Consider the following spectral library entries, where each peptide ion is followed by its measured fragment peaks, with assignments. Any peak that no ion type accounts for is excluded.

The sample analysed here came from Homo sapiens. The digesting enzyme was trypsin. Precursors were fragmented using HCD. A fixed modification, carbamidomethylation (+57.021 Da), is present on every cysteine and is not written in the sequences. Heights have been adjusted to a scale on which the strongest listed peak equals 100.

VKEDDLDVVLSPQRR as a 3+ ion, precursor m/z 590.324
101.071 5 Q immonium
175.119 15 y1
228.171 12 b2
357.214 2 b3
477.796 28 y8++
557.302 39 y14+++
584.646 7 precursor-NH3+++
626.332 4 y5-NH3
649.364 15 y11++
706.879 23 y12++
762.391 20 y13-H2O++
771.400 100 y13++
835.447 11 y14++
Probability correct: 99%

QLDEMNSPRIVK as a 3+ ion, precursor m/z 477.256
101.072 13 a1
102.055 21 E immonium
104.053 30 M immonium
129.102 77 y1-H2O
130.086 77 y1-NH3
147.113 100 y1
185.092 53 int(SP)
214.155 37 a2
217.082 36 int(DE-CO)
224.139 21 b2-H2O
225.123 37 b2-NH3
245.077 71 int(DE)
246.181 14 y2
339.167 15 b3-H2O
340.149 20 b3-NH3
350.229 20 y6++
407.251 25 y7++
468.205 24 b4-H2O
471.251 62 precursor-H2O+++
471.585 69 precursor-H2O+++ isotope
472.771 40 y8++
527.243 34 b9-H2O++
528.291 24 y9-H2O++
537.293 23 y9++
583.786 21 b10-H2O++
586.292 12 y10-NH3++
594.806 39 y10++
599.248 13 b5-H2O
612.420 47 y5
633.320 14 b11-H2O++
699.453 39 y6
713.293 12 b6-H2O
796.467 10 y7-NH3
813.493 40 y7
Probability correct: 99%

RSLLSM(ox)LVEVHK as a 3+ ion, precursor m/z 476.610
110.072 81 H immonium
129.103 38 y1-H2O
130.087 25 y1-NH3
147.113 33 y1
229.120 8 int(VE)
237.135 7 int(VH)
266.162 25 y2-H2O
270.170 9 b5-H2O++
284.173 53 y2
343.688 29 b6-H2O++
357.226 46 b3
366.179 16 int(EVH)
383.241 16 y3
442.316 20 a4
455.276 14 precursor-CH4SO+++
465.248 12 int(VEVH)
470.311 68 b4
494.274 18 y4-H2O
512.285 53 y4
539.332 100 b5-H2O
557.343 37 b5
611.353 54 y5
640.379 18 b6-CH4SO
704.378 87 b6
724.438 33 y6
789.468 17 a7
817.464 30 b7
Probability correct: 99%